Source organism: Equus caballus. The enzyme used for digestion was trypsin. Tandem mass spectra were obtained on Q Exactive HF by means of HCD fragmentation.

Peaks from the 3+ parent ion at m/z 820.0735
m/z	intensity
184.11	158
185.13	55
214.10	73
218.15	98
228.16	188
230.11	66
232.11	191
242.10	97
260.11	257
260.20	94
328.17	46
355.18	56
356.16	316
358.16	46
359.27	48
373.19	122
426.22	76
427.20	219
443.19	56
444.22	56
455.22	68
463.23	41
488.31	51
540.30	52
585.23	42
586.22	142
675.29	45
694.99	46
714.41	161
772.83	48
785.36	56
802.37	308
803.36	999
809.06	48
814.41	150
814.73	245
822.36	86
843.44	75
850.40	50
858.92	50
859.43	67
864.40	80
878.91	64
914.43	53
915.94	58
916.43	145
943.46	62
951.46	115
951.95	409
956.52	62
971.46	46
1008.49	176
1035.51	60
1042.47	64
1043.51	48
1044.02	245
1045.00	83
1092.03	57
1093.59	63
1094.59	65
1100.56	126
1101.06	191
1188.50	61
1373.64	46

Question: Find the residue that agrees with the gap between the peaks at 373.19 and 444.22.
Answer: gap=71.03; residue=alanine (A); residue mass=71.04

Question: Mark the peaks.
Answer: 260.20: y2 | 359.27: y3 | 488.31: y4 | 714.41: y6 | 843.44: y7 | 956.52: y8 | 1093.59: y9 | 915.94: y15(2+) | 951.46: y16(2+) | 1043.51: y18(2+) | 260.11: b2 | 373.19: b3 | 444.22: b4 | 242.10: b2-H2O | 355.18: b3-H2O | 356.16: b3-NH3 | 426.22: b4-H2O | 427.20: b4-NH3 | 864.40: b15-NH3(2+) | 232.11: a2 | 814.41: precursor-NH3(3+) | 358.16: int EEV | 455.22: int PEEV | 1094.59: y9 isotope

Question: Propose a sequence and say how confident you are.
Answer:
1) QMIAIADENQNHHLEPEEVLK (secure)

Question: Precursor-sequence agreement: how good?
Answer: The error is +1.2 ppm relative to the theoretical m/z of 820.0726.

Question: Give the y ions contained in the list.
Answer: y2, y3, y4, y6, y7, y8, y9, y15, y16 and y18.

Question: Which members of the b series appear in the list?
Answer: b2, b3 and b4.

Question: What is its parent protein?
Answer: 45 kDa calcium-binding protein (SDF4, F6PNM1), residues 852 to 872 (other genes whose proteins hold it: 2).